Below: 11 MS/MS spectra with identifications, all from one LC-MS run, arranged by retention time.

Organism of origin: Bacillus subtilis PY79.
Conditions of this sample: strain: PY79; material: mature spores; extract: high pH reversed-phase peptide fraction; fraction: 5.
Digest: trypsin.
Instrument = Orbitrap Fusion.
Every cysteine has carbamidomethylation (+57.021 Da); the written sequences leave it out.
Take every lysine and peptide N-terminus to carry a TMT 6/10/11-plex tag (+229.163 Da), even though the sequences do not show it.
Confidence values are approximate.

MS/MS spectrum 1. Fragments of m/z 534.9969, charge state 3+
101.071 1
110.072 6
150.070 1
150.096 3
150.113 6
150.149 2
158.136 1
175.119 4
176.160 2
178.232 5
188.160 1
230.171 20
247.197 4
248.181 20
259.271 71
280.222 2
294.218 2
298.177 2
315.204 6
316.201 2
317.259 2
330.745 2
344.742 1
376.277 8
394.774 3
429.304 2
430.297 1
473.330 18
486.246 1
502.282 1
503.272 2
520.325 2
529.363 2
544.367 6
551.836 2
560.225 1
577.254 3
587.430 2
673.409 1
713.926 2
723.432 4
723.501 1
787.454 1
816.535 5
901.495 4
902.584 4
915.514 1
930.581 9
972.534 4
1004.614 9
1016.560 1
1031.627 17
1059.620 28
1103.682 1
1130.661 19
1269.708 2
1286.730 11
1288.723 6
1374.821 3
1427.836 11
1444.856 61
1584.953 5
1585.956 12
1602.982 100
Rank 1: KTQNEAPK (prob. 0.99)
Fragment assignments:
| m/z | ion |
|---|---|
| 376.277 | y1 +K |
| 473.330 | y2 +P |
| 544.367 | y3 +A |
| 673.409 | y4 +E |
| 787.454 | y5 +N |
| 915.514 | y6 +Q |
| 1016.560 | y7 +T |
| 587.430 | b1 +K |
| 294.218 | b1++ |
| 344.742 | b2++ +T |
| 816.535 | b3 +Q |
| 930.581 | b4 +N |
| 1059.620 | b5 +E |
| 1130.661 | b6 +A |
| 902.584 | a4 |
| 1031.627 | a5 |
| 1602.982 | parent |
| 101.071 | imm(Q) |
| 230.171 | intact tag |

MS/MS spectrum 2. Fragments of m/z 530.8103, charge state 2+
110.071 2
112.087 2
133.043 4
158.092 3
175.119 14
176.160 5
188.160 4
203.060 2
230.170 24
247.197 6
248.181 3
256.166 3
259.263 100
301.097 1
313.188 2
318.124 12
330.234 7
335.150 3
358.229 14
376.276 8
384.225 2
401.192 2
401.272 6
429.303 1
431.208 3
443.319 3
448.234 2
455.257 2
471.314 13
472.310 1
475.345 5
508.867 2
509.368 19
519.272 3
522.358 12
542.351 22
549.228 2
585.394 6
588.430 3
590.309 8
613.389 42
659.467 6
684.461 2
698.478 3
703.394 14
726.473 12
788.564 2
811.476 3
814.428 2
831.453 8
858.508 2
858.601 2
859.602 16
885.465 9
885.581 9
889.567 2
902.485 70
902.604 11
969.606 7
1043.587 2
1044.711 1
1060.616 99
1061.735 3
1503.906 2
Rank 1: QLAAICR (prob. 0.99)
Fragment assignments:
| m/z | ion |
|---|---|
| 175.119 | y1 +R |
| 335.150 | y2 +C |
| 448.234 | y3 +I |
| 519.272 | y4 +A |
| 590.309 | y5 +A |
| 703.394 | y6 +L |
| 358.229 | b1 +Q |
| 471.314 | b2 +L |
| 542.351 | b3 +A |
| 613.389 | b4 +A |
| 726.473 | b5 +I |
| 158.092 | y1-NH3 |
| 318.124 | y2-NH3 |
| 431.208 | y3-NH3 |
| 330.234 | a1 |
| 443.319 | a2 |
| 585.394 | a4 |
| 698.478 | a5 |
| 1060.616 | parent |
| 256.166 | internal LAA |
| 112.087 | imm(R-NH3) |
| 133.043 | imm(C(cam)) |
| 230.170 | intact tag |

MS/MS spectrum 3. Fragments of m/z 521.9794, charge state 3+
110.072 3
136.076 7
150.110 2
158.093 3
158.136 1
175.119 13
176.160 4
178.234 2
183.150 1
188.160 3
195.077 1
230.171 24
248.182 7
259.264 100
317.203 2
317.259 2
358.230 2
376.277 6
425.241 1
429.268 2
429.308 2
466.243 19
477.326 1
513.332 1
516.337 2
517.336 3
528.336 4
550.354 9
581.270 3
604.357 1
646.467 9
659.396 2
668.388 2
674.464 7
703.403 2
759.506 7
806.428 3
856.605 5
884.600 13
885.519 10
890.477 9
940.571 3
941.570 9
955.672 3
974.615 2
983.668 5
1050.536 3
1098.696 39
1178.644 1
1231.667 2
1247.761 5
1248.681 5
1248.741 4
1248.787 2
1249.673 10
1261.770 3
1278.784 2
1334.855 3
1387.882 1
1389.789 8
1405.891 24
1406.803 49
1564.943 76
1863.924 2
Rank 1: SKPLVDYQR (prob. 0.99)
Fragment assignments:
| m/z | ion |
|---|---|
| 175.119 | y1 +R |
| 466.243 | y3 +YQ |
| 581.270 | y4 +D |
| 890.477 | y7 +PLV |
| 317.203 | b1 +S |
| 674.464 | b2 +K |
| 884.600 | b4 +PL |
| 983.668 | b5 +V |
| 1098.696 | b6 +D |
| 1261.770 | b7 +Y |
| 158.093 | y1-NH3 |
| 646.467 | a2 |
| 856.605 | a4 |
| 955.672 | a5 |
| 425.241 | internal PLVD |
| 136.076 | imm(Y) |
| 230.171 | intact tag |

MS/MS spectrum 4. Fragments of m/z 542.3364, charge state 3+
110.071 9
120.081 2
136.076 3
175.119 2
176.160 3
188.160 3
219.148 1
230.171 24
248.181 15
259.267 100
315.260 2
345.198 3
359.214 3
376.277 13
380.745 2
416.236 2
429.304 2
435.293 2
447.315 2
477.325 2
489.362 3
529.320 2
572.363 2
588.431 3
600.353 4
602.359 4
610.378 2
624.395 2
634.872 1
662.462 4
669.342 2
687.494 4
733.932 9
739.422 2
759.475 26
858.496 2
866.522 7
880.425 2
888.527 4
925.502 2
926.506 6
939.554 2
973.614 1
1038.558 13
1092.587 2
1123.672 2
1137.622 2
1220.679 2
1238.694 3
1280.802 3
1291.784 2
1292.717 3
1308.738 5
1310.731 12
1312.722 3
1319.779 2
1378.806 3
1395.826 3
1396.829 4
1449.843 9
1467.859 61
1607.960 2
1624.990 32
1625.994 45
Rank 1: DAIKESFK (prob. 0.90)
Fragment assignments:
| m/z | ion |
|---|---|
| 376.277 | y1 +K |
| 610.378 | y3 +SF |
| 739.422 | y4 +E |
| 1280.802 | y7 +AIK |
| 345.198 | b1 +D |
| 416.236 | b2 +A |
| 529.320 | b3 +I |
| 1624.990 | parent |
| 120.081 | imm(F) |
| 230.171 | intact tag |
| 1625.994 | parent iso1 |

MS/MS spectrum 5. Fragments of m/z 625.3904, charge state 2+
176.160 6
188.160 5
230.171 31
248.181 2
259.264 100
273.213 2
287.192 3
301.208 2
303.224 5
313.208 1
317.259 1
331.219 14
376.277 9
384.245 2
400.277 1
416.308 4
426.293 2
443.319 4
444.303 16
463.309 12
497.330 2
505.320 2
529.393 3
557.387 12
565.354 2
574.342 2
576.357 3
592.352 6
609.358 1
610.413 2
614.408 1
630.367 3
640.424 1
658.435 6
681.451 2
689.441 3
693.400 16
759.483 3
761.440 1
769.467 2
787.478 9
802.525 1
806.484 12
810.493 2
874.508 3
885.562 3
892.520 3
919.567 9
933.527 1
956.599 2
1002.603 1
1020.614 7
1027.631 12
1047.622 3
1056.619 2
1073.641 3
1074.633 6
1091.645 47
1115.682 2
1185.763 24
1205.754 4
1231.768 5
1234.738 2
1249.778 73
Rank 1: TLLTESK (prob. 0.99)
Fragment assignments:
| m/z | ion |
|---|---|
| 376.277 | y1 +K |
| 463.309 | y2 +S |
| 592.352 | y3 +E |
| 693.400 | y4 +T |
| 806.484 | y5 +L |
| 919.567 | y6 +L |
| 331.219 | b1 +T |
| 444.303 | b2 +L |
| 557.387 | b3 +L |
| 658.435 | b4 +T |
| 787.478 | b5 +E |
| 874.508 | b6 +S |
| 574.342 | y3-H2O |
| 426.293 | b2-H2O |
| 640.424 | b4-H2O |
| 769.467 | b5-H2O |
| 303.224 | a1 |
| 416.308 | a2 |
| 529.393 | a3 |
| 759.483 | a5 |
| 1249.778 | parent |
| 230.171 | intact tag |

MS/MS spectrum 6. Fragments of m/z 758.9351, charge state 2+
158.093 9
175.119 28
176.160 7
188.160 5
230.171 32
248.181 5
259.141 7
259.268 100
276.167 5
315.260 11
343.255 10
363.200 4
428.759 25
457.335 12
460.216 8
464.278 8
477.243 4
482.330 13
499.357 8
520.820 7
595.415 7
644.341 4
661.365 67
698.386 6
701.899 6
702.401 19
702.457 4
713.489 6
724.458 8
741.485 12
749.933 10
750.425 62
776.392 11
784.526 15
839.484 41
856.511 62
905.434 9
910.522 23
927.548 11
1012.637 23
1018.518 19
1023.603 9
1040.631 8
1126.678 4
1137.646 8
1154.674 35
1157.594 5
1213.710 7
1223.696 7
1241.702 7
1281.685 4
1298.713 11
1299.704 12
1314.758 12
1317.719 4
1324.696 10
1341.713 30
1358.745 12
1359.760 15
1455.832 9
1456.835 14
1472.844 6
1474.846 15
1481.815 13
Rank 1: LRIEDALNSTR (prob. 0.99)
Fragment assignments:
| m/z | ion |
|---|---|
| 175.119 | y1 +R |
| 276.167 | y2 +T |
| 363.200 | y3 +S |
| 477.243 | y4 +N |
| 661.365 | y6 +AL |
| 776.392 | y7 +D |
| 905.434 | y8 +E |
| 1018.518 | y9 +I |
| 343.255 | b1 +L |
| 499.357 | b2 +R |
| 741.485 | b4 +IE |
| 856.511 | b5 +D |
| 428.759 | b5++ |
| 927.548 | b6 +A |
| 464.278 | b6++ |
| 1040.631 | b7 +L |
| 520.820 | b7++ |
| 1154.674 | b8 +N |
| 1241.702 | b9 +S |
| 158.093 | y1-NH3 |
| 259.141 | y2-NH3 |
| 460.216 | y4-NH3 |
| 644.341 | y6-NH3 |
| 1157.594 | y10-NH3 |
| 482.330 | b2-NH3 |
| 595.415 | b3-NH3 |
| 724.458 | b4-NH3 |
| 839.484 | b5-NH3 |
| 910.522 | b6-NH3 |
| 1023.603 | b7-NH3 |
| 1137.646 | b8-NH3 |
| 1223.696 | b9-H2O |
| 315.260 | a1 |
| 713.489 | a4 |
| 1012.637 | a7 |
| 1126.678 | a8 |
| 1213.710 | a9 |
| 749.933 | parent-H2O++ |
| 750.425 | parent-NH3++ |
| 230.171 | intact tag |

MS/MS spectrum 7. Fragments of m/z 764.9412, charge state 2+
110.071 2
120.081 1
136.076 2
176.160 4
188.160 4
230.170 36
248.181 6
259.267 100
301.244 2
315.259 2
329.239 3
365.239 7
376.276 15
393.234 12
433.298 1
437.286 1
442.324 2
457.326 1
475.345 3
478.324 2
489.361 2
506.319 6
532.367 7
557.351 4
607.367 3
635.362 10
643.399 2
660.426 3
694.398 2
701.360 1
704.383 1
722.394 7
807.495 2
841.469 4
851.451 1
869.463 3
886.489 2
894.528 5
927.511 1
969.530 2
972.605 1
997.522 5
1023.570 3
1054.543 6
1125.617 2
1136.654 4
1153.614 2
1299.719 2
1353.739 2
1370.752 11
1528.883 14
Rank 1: YLESFQGVK (prob. 0.99)
Fragment assignments:
| m/z | ion |
|---|---|
| 376.276 | y1 +K |
| 475.345 | y2 +V |
| 532.367 | y3 +G |
| 660.426 | y4 +Q |
| 807.495 | y5 +F |
| 894.528 | y6 +S |
| 1023.570 | y7 +E |
| 1136.654 | y8 +L |
| 393.234 | b1 +Y |
| 506.319 | b2 +L |
| 635.362 | b3 +E |
| 722.394 | b4 +S |
| 869.463 | b5 +F |
| 997.522 | b6 +Q |
| 1054.543 | b7 +G |
| 1153.614 | b8 +V |
| 643.399 | y4-NH3 |
| 704.383 | b4-H2O |
| 851.451 | b5-H2O |
| 365.239 | a1 |
| 478.324 | a2 |
| 607.367 | a3 |
| 694.398 | a4 |
| 841.469 | a5 |
| 969.530 | a6 |
| 1125.617 | a8 |
| 1528.883 | parent |
| 120.081 | imm(F) |
| 136.076 | imm(Y) |
| 230.170 | intact tag |

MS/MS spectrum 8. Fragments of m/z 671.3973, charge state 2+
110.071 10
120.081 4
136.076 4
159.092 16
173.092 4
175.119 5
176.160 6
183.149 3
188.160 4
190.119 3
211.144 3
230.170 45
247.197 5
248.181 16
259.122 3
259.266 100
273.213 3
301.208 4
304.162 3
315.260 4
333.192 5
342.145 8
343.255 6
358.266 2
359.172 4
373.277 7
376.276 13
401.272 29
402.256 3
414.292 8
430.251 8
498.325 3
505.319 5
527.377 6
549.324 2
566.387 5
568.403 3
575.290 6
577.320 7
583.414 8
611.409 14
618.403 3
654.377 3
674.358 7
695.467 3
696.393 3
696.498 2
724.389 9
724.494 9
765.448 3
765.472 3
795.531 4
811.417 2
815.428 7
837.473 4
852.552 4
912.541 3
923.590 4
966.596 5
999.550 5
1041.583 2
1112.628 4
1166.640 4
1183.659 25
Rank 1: AEFFIEK (prob. 0.90)
Fragment assignments:
| m/z | ion |
|---|---|
| 376.276 | y1 +K |
| 505.319 | y2 +E |
| 618.403 | y3 +I |
| 765.472 | y4 +F |
| 912.541 | y5 +F |
| 1041.583 | y6 +E |
| 301.208 | b1 +A |
| 430.251 | b2 +E |
| 577.320 | b3 +F |
| 724.389 | b4 +F |
| 837.473 | b5 +I |
| 358.266 | y1-H2O |
| 273.213 | a1 |
| 402.256 | a2 |
| 549.324 | a3 |
| 696.393 | a4 |
| 120.081 | imm(F) |
| 230.170 | intact tag |

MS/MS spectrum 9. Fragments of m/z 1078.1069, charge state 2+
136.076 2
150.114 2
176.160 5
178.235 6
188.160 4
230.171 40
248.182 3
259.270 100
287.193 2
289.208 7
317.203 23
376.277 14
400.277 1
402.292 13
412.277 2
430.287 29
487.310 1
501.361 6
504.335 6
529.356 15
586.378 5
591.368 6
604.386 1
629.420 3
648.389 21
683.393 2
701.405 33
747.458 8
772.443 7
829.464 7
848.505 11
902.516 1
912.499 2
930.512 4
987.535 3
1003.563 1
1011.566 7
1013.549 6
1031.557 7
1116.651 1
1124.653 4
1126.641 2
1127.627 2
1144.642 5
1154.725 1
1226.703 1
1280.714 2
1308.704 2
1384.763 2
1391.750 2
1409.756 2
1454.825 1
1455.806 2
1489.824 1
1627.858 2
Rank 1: SLVGDAGTTLYTVGSQK (prob. 0.99)
Fragment assignments:
| m/z | ion |
|---|---|
| 376.277 | y1 +K |
| 504.335 | y2 +Q |
| 591.368 | y3 +S |
| 648.389 | y4 +G |
| 747.458 | y5 +V |
| 848.505 | y6 +T |
| 1011.566 | y7 +Y |
| 1124.653 | y8 +L |
| 317.203 | b1 +S |
| 430.287 | b2 +L |
| 529.356 | b3 +V |
| 586.378 | b4 +G |
| 701.405 | b5 +D |
| 772.443 | b6 +A |
| 829.464 | b7 +G |
| 930.512 | b8 +T |
| 1031.557 | b9 +T |
| 1144.642 | b10 +L |
| 487.310 | y2-NH3 |
| 412.277 | b2-H2O |
| 683.393 | b5-H2O |
| 912.499 | b8-H2O |
| 1013.549 | b9-H2O |
| 1126.641 | b10-H2O |
| 1489.824 | b13-H2O |
| 289.208 | a1 |
| 402.292 | a2 |
| 501.361 | a3 |
| 902.516 | a8 |
| 1003.563 | a9 |
| 1116.651 | a10 |
| 136.076 | imm(Y) |
| 230.171 | intact tag |

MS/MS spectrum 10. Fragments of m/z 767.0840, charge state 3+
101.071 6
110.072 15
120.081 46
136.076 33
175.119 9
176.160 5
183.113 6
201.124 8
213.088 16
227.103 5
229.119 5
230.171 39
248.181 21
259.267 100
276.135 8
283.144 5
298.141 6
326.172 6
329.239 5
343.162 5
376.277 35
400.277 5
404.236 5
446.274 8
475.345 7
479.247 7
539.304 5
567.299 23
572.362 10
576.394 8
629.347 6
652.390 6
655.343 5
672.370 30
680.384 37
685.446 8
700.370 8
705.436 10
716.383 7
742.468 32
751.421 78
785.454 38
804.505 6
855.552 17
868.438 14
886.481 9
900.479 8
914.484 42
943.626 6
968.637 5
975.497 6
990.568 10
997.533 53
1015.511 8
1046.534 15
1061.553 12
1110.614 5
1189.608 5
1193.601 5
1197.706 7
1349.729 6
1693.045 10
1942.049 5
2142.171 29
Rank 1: SSYIAYFQLPDIPEASLR (prob. 0.90)
Fragment assignments:
| m/z | ion |
|---|---|
| 175.119 | y1 +R |
| 446.274 | y4 +ASL |
| 672.370 | y6 +PE |
| 785.454 | y7 +I |
| 900.479 | y8 +D |
| 997.533 | y9 +P |
| 1110.614 | y10 +L |
| 404.236 | b2 +SS |
| 567.299 | b3 +Y |
| 680.384 | b4 +I |
| 751.421 | b5 +A |
| 914.484 | b6 +Y |
| 1061.553 | b7 +F |
| 1189.608 | b8 +Q |
| 655.343 | y6-NH3 |
| 539.304 | a3 |
| 652.390 | a4 |
| 183.113 | internal SL-H2O |
| 201.124 | internal SL |
| 213.088 | internal PD |
| 227.103 | internal PE |
| 229.119 | internal DI |
| 276.135 | internal FQ |
| 298.141 | internal PEA |
| 326.172 | internal LPD |
| 101.071 | imm(Q) |
| 120.081 | imm(F) |
| 136.076 | imm(Y) |
| 230.171 | intact tag |
Likely co-fragmented peptide: VATAIGLLGGDIGEVETVK (3+), giving y1 376.277, b2 400.277, y2 475.345, b4 572.362, y3 576.394, b5 685.446, y4 705.436, b6 742.468, y5 804.505, b7 855.552, b8 968.637, y7 990.568, b11 1197.706

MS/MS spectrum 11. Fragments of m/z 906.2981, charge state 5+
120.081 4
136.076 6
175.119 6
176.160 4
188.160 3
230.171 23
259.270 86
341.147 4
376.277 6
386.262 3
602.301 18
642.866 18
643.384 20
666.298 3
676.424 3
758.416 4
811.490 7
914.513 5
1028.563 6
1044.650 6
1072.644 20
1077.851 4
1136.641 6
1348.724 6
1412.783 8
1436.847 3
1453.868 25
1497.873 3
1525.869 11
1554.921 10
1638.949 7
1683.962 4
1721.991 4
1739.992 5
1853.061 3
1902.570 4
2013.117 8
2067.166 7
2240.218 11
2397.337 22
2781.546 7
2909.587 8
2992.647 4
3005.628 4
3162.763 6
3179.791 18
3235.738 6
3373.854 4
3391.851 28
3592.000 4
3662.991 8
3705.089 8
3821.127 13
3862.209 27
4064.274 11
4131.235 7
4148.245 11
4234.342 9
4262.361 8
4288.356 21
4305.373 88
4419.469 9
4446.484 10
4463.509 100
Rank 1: M[+15.9949]SSDLKPDQLLTIVDREVSLEETPGALKDILQNR (prob. 0.90)
Fragment assignments:
| m/z | ion |
|---|---|
| 175.119 | y1 +R |
| 643.384 | y5 |
| 758.416 | y6 +D |
| 1453.868 | y11 |
| 1554.921 | y12 +T |
| 1683.962 | y13 +E |
| 2013.117 | y16 +SLE |
| 2397.337 | y19 +REV |
| 3179.791 | y26 |
| 3391.851 | y28 +PD |
| 3862.209 | y30 +LK |
| 4064.274 | y32 +SD |
| 666.298 | b4 |
| 1136.641 | b6 +LK |
| 1348.724 | b8 +PD |
| 1436.847 | y11-NH3 |
| 3162.763 | y26-NH3 |
| 3373.854 | y28-H2O |
| 2067.166 | y33-H2O++ |
| 602.301 | b4-CH4SO |
| 1072.644 | b6-CH4SO |
| 1412.783 | b9-CH4SO |
| 1525.869 | b10-CH4SO |
| 1638.949 | b11-CH4SO |
| 1739.992 | b12-CH4SO |
| 2909.587 | b22-CH4SO |
| 3235.738 | b26-CH4SO |
| 3821.127 | b29-CH4SO |
| 341.147 | internal PDQ |
| 811.490 | internal PGALKD |
| 230.171 | intact tag |